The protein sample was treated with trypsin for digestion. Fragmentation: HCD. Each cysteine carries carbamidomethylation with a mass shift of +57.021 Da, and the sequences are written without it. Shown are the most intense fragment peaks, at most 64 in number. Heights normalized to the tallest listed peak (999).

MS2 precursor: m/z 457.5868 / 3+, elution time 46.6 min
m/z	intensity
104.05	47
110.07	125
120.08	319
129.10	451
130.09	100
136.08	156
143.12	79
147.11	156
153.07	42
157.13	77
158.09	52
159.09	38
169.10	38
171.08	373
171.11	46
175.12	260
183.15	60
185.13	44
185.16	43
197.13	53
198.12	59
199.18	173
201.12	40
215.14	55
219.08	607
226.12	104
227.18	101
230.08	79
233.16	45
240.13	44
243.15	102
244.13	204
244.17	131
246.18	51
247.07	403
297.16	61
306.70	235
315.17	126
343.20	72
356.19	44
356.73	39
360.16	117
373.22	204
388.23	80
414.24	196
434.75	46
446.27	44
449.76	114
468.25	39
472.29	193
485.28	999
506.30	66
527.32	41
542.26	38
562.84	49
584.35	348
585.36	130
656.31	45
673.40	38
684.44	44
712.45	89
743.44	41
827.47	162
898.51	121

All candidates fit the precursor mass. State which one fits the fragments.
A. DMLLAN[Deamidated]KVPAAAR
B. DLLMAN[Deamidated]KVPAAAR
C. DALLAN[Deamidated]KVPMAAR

DMLLAN[Deamidated]KVPAAAR, labeled A.

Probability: 99%
Peaks accounted for: 485.28 is y5, 219.08 is a2, 247.07 is b2, 584.35 is y6, 175.12 is y1, 244.13 is N[Deamidated]K internal, 414.24 is y8²⁺, 199.18 is LL-CO internal, 827.47 is y8, 315.17 is AN[Deamidated]K internal, 898.51 is y9, 360.16 is b3, 449.76 is y9²⁺, 243.15 is y5²⁺, 227.18 is LL internal, 712.45 is y7, 388.23 is y4, 157.13 is LA-CO internal, 343.20 is N[Deamidated]KV internal, 506.30 is y10²⁺, 197.13 is VP internal, 158.09 is y1-NH3, 562.84 is y11²⁺, 104.05 is immonium M, 185.13 is LA internal, 240.13 is PAA internal, 468.25 is y5-NH3, 356.73 is y7²⁺, 169.10 is PA internal